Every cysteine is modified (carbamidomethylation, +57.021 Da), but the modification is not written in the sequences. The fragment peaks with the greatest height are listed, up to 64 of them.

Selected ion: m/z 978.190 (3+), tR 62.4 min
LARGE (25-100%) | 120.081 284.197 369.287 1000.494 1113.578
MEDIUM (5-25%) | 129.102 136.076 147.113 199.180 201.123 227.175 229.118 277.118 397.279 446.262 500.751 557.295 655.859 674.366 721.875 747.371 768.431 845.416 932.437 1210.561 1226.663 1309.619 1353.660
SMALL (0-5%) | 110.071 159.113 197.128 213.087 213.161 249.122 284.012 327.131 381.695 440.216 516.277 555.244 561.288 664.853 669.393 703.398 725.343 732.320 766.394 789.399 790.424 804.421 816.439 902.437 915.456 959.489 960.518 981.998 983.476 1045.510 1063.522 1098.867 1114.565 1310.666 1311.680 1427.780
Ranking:
#1 ILGIPYKNNDLSMFVLLPNDIDGLEK at M+1	0.85
Modified residues: none
Molecular formula: C134H215N31O40S
Theoretical neutral mass: 2930.5463 Da
Bonds covered: 11 of 25
Taxon: Homo sapiens
Residues whose order the peaks leave open: P5-V15, P18-N19, G23-E25
Explained peaks: imm(F) 120.08, y1-H2O 129.10, imm(Y) 136.08, y1 147.11, a2 199.18, internal-LS 201.12, internal-VL 213.16, b2 227.18, internal-DL 229.12, b3 284.20, internal-PND 327.13, a4 369.29, b4 397.28, internal-LPND 440.22, y4 446.26, y9(2+) 500.75, internal-PNDID 555.24, y10(2+) 557.30, y5 561.29, b12-H2O(2+) 655.86, y6 674.37, b13-NH3(2+) 721.88, y7 789.40, y9-NH3 983.48, y9 1000.49, y10 1113.58, y11 1226.66

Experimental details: The sample analysed here came from Homo sapiens. Proteins were cut into peptides with trypsin. The technique used to fragment the peptides was HCD.